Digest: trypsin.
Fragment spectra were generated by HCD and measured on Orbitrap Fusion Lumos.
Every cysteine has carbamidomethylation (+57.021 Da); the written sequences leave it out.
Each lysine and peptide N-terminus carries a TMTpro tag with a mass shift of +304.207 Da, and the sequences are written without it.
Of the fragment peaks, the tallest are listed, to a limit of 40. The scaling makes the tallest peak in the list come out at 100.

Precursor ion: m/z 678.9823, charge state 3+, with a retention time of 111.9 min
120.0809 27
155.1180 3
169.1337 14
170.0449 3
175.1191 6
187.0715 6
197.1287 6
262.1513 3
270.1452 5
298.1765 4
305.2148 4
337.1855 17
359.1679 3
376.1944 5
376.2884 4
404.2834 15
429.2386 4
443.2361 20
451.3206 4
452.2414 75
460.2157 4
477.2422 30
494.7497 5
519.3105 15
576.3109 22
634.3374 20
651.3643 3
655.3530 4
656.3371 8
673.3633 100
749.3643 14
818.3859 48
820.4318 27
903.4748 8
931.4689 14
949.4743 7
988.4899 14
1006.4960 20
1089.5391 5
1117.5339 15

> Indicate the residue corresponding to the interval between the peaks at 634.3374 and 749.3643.
The difference is 115.0269, which corresponds to aspartate (D), residue mass 115.0269.

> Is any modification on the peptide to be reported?
Yes. Modification list: phosphorylation on S5.

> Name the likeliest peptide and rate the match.
VDDDS[Phospho]LGEFPVTNSR
Probability correct: 0.99

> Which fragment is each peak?
175.12 y_1 +R
262.15 y_2 +S
376.19 y_3 +N
477.24 y_4 +T
576.31 y_5 +V
673.36 y_6 +P
337.19 y_6^2
820.43 y_7 +F
949.47 y_8 +E
1006.50 y_9 +G
404.28 b_1 +V
519.31 b_2 +D
634.34 b_3 +D
749.36 b_4 +D
359.17 y_3-NH3
460.22 y_4-NH3
655.35 y_6-H2O
656.34 y_6-NH3
494.75 y_9-H2O^2
818.39 b_5-H3PO4
931.47 b_6-H3PO4
988.49 b_7-H3PO4
1117.53 b_8-H3PO4
376.29 a_1
169.13 internal PV-CO
187.07 internal GE
197.13 internal PV
298.18 internal PVT
120.08 imm. F
305.21 tag ion

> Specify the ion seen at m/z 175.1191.
The ion observed at m/z 175.1191 is y_1. It represents the last residue (R), charge 1+.

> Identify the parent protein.
Zinc finger protein ubi-d4 (DPF2, Q92785), residues 138 to 152.